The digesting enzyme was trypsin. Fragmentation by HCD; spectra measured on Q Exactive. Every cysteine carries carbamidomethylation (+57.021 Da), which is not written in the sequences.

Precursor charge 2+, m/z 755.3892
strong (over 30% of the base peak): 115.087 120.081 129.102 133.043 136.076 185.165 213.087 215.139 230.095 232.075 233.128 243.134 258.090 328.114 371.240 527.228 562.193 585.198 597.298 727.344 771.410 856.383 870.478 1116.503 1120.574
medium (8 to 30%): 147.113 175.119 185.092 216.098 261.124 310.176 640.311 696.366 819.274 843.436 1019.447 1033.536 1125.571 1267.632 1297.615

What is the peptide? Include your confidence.
1. EIFSYVGNTQPVR (99%)

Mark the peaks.
771.410 y7; 215.139 a2; 136.076 imm Y; 120.081 imm F; 870.478 y8; 243.134 b2; 371.240 y3; 1120.574 y10; 1033.536 y9; 175.119 y1; 1267.632 y11

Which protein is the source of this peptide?
Uncharacterized protein (NEMVEDRAFT_v1g241555, A7RYG2), residues 74 to 86.

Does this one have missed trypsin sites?
No missed sites.